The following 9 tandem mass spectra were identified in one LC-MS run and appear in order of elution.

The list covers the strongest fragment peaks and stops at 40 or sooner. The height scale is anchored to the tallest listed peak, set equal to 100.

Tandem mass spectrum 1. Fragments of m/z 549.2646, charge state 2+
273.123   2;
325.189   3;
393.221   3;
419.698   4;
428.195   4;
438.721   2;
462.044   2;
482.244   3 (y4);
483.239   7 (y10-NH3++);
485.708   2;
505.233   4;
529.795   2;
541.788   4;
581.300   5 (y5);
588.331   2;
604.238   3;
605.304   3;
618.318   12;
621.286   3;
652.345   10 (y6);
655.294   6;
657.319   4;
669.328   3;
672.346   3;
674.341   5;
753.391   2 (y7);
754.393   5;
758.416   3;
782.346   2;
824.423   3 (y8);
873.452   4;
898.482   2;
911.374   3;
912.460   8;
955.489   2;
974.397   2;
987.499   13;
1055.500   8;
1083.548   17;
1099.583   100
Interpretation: DASATAVYGSR (90%)
Modifications: none
Theoretical neutral mass: 1096.5149 Da
Precursor mass error: -0.2 ppm
Intensity explained: 11%

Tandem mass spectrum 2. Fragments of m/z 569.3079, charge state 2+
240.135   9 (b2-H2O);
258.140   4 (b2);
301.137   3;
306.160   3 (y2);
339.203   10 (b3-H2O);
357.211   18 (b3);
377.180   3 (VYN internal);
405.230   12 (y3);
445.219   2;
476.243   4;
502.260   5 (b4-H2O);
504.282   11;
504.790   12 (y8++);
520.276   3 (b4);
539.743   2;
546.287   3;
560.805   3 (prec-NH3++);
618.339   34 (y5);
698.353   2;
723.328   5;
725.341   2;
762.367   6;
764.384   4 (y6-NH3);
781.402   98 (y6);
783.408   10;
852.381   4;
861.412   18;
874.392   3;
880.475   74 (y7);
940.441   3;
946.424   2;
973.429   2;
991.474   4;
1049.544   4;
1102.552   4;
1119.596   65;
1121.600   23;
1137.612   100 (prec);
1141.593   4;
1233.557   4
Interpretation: EKVYNVVMR (99%)
Modifications: none
Theoretical neutral mass: 1136.6012 Da
Precursor mass error: +0.0 ppm
Intensity explained: 67%
Source protein: Polysaccharide export protein (Fjoh_0353, A5FN31)
Residues: 610-618

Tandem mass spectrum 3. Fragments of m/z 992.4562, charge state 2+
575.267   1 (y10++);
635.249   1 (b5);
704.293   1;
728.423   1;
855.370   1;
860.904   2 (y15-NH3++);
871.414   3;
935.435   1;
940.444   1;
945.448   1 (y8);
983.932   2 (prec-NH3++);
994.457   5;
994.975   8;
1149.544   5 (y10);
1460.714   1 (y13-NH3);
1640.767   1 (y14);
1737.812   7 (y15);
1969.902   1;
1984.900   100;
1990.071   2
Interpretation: DMPYQSIGFQNAFNSHK (90%)
Modifications: none
Theoretical neutral mass: 1982.8945 Da
Precursor mass error: +1.7 ppm
Intensity explained: 15%

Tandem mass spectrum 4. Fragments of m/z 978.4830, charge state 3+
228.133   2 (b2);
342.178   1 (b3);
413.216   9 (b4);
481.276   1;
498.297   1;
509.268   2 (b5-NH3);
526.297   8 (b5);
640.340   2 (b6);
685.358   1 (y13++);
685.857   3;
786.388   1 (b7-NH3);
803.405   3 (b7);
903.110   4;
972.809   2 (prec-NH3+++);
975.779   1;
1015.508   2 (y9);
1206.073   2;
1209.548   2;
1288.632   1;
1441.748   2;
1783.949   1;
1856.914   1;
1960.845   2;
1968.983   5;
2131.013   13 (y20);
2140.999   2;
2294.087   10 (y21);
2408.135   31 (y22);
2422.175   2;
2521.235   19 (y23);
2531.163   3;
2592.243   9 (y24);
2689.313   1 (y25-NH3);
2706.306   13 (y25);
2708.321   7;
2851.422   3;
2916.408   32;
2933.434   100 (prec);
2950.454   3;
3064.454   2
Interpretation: NINAINYYNANLDAPVGTFGGPDNRPR (90%)
Modifications: none
Theoretical neutral mass: 2932.4216 Da
Precursor mass error: +1.9 ppm
Intensity explained: 74%
Source protein: TonB-dependent transporter Oar-like beta-barrel domain-containing protein (Fjoh_3841, A5FD66)
Residues: 764-790

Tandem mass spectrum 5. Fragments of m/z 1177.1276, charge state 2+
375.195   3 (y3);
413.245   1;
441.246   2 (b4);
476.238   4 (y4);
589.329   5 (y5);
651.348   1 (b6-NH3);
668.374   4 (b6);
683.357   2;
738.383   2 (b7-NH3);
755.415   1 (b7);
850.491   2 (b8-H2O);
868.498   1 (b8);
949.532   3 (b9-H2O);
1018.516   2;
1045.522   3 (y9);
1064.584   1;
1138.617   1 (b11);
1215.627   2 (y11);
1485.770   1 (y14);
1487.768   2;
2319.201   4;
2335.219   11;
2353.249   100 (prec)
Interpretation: VQNVNLSIVGNGLNDNIITNNK (90%)
Modifications: none
Theoretical neutral mass: 2352.2397 Da
Precursor mass error: +0.4 ppm
Intensity explained: 85%
Source protein: Uncharacterized protein (Fjoh_0344, A5FN39)
Residues: 225-246

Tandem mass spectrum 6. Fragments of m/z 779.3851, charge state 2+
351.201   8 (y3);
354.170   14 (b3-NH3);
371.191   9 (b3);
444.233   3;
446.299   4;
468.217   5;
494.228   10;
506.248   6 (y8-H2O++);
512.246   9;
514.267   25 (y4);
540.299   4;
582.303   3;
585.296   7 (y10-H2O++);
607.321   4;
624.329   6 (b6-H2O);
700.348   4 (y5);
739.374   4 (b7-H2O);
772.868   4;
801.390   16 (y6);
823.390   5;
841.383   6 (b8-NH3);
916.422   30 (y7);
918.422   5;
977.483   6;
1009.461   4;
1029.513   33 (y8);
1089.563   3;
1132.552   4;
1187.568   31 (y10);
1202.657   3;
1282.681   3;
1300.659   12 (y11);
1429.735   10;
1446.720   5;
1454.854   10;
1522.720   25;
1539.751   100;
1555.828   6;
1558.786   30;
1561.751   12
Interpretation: QELGTLDTWYFGK (99%)
Modifications: none
Theoretical neutral mass: 1556.7511 Da
Precursor mass error: +2.9 ppm
Intensity explained: 43%
Source protein: Starch-binding associating with outer membrane (SAMN05444388_103165, A0A1M5KPU8)
Residues: 377-389

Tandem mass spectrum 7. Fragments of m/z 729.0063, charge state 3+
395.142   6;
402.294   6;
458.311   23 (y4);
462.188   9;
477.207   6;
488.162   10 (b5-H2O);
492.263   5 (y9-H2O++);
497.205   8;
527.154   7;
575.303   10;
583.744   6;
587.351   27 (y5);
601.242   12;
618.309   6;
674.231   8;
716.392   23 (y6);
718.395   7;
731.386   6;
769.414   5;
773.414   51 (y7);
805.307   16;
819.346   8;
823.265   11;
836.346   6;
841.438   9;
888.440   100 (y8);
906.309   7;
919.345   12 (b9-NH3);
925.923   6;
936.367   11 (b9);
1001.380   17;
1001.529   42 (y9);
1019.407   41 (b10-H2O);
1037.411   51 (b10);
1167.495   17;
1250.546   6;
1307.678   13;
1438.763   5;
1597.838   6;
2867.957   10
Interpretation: NSGSC(cam)TSEITFLDGEEGILR (90%)
Modifications: carbamidomethylation on C5
Theoretical neutral mass: 2184.0005 Da
Precursor mass error: -1.6 ppm
Intensity explained: 63%
Source protein: Citrate synthase (SAMN05444388_103357, A0A1M5L6G4)
Residues: 48-67

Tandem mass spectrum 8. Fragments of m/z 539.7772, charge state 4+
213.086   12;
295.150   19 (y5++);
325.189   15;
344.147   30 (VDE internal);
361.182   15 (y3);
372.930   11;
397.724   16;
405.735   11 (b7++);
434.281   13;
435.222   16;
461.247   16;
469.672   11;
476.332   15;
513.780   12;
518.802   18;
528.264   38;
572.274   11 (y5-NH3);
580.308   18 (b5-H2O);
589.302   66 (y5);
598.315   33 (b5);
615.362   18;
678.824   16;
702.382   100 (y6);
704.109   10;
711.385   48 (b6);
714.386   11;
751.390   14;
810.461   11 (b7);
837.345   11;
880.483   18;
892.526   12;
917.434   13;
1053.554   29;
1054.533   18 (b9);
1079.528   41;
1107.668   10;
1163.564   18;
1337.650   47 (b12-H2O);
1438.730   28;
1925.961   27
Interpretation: KHNFAIVDEVDSVLIDDAR (90%)
Modifications: none
Theoretical neutral mass: 2155.0909 Da
Precursor mass error: -5.2 ppm
Intensity explained: 48%
Source protein: Protein translocase subunit SecA (secA, A0A1M5JL05)
Residues: 293-311

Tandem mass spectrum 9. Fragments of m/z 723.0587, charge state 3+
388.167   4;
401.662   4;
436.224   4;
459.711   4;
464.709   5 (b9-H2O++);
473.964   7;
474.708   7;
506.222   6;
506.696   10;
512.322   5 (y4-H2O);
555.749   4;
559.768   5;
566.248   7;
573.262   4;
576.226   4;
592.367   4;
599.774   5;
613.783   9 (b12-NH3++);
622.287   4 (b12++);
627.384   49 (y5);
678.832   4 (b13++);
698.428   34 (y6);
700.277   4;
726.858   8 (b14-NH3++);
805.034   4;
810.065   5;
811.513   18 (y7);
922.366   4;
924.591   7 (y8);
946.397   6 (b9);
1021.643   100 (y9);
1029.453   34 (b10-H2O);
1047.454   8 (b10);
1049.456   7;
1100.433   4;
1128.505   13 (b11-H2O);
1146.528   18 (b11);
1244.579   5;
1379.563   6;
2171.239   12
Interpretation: DKNGC(cam)GNTVTVPILAPLELR (90%)
Modifications: carbamidomethylation on C5
Theoretical neutral mass: 2166.1467 Da
Precursor mass error: +3.5 ppm
Intensity explained: 71%
Source protein: SprB (sprB, A1E5U5)
Residues: 5297-5316

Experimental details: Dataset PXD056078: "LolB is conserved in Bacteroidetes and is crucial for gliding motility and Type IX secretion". The sample was prepared from Flavobacterium johnsoniae. Digestion was done with trypsin. The mass spectrometer was timsTOF Pro.